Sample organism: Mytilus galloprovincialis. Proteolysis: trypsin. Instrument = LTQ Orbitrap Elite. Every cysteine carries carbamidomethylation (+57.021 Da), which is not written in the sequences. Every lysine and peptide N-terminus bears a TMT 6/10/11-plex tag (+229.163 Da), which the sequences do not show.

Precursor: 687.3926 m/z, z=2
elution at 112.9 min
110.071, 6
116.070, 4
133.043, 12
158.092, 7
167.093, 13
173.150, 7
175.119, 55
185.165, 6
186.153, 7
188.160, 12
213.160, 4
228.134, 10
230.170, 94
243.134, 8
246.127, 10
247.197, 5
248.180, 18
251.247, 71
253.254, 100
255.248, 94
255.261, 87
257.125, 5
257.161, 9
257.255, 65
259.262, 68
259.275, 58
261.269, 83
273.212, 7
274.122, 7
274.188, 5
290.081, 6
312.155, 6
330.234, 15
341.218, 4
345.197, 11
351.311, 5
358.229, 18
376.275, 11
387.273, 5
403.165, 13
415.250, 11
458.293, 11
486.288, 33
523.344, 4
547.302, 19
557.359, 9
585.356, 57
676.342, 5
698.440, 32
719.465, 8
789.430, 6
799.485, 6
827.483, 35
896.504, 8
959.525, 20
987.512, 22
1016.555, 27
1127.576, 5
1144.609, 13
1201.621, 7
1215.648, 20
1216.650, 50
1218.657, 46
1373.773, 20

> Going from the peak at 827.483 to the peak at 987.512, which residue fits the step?
Observed difference: 160.029. Matching residue: cysteine (C) with carbamidomethylation. Residue mass: 160.031.

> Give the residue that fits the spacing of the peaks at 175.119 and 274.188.
For a gap of 99.069, the match is valine (V), with residue mass 99.068.

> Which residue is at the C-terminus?
Residue: arginine (R).

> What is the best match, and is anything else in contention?
* QGAVLECLVR (99%)

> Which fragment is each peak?
175.119 y1, 274.188 y2, 387.273 y3, 547.302 y4, 676.342 y5, 789.430 y6, 1016.555 y9, 358.229 b1, 415.250 b2, 486.288 b3, 585.356 b4, 698.440 b5, 827.483 b6, 987.512 b7, 158.092 y1-NH3, 257.161 y2-NH3, 330.234 a1, 458.293 a3, 557.359 a4, 799.485 a6, 959.525 a7, 1373.773 p, 228.134 int. GAV, 341.218 int. GAVL, 403.165 int. LEC, 133.043 C(cam) immonium, 230.170 cleaved tag